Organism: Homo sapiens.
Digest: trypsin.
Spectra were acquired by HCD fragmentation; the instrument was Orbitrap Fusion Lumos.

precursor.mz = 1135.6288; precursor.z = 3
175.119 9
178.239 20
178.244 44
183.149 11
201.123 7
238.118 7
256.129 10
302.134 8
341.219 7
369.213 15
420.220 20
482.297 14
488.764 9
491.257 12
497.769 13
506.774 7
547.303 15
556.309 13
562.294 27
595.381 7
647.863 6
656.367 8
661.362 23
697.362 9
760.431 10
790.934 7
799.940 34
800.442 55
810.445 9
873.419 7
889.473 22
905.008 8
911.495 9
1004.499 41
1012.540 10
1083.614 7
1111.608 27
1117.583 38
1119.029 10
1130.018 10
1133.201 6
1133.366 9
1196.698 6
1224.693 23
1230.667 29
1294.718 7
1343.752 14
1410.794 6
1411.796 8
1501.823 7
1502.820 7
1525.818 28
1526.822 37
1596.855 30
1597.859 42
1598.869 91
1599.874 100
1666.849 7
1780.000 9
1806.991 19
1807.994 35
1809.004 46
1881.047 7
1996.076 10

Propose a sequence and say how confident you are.
SQRLPDLTTVISVDAPLPGTLLLDEVVAAGSTR (confidence 99%)

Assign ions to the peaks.
* 1599.874 = y16 iso1
* 1598.869 = y16
* 800.442 = y16++ iso1
* 1809.004 = y18
* 1597.859 = b15 iso1
* 1004.499 = y10
* 1117.583 = y11
* 1526.822 = b14 iso1
* 1807.994 = b17 iso1
* 799.940 = y16++
* 1596.855 = b15
* 1230.667 = y12
* 1525.818 = b14
* 1111.608 = b10
* 562.294 = y6
* 661.362 = y7
* 1224.693 = b11
* 889.473 = y9
* 420.220 = y4
* 1806.991 = b17
* 547.303 = b10-H2O++
* 369.213 = int LPGT
* 1343.752 = y13
* 482.297 = int PGTLL
* 497.769 = b9-H2O++
* 556.309 = b10++
* 491.257 = y5
* 1012.540 = b9
* 256.129 = int PGT
* 760.431 = y8
* 911.495 = b8
* 697.362 = b6
* 175.119 = y1
* 810.445 = b7
* 905.008 = y18++
* 656.367 = b12++
* 1411.796 = b13 iso1
* 302.134 = int SVD
* 1502.820 = y15 iso1
* 790.934 = y16-H2O++
* 1501.823 = y15
* 595.381 = int PGTLLL
* 341.219 = int VVAA
* 506.774 = b9++
* 238.118 = int PGT-H2O
* 201.123 = int TV
* 1083.614 = a10
* 1410.794 = b13
* 1196.698 = a11

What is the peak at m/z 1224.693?
m/z 1224.693 is due to b11, that is, the first 11 residues (SQRLPDLTTVI), charge 1+.

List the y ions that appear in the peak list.
y1, y4, y5, y6, y7, y8, y9, y10, y11, y12, y13, y15, y16 and y18.